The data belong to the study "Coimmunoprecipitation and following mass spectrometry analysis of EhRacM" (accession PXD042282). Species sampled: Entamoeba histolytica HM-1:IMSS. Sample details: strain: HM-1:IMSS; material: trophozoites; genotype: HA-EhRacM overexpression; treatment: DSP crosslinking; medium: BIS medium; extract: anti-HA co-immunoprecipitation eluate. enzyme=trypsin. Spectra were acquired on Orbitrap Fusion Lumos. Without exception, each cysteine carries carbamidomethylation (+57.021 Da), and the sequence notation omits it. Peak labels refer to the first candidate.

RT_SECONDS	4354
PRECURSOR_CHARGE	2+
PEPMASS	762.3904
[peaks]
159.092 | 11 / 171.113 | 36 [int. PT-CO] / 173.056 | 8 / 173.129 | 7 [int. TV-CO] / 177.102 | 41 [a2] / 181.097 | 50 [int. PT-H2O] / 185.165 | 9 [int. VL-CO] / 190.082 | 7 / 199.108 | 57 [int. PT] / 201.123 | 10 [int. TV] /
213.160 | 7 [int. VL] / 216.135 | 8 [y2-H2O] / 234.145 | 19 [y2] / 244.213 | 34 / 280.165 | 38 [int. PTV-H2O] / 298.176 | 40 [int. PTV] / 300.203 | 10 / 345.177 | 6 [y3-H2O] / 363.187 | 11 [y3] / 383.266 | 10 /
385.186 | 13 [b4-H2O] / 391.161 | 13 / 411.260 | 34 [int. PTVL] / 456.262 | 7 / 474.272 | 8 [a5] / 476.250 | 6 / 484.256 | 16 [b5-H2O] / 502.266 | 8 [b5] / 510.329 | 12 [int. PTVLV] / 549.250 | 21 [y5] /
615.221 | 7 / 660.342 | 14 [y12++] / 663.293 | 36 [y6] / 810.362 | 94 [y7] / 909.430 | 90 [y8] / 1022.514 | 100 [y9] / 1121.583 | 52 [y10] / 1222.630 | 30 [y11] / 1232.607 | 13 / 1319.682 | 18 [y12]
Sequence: GFPTVLVFNGEESK - near certain
Modifications: none
Elemental formula: C70H106N16O22
Bond coverage: 10 of 13
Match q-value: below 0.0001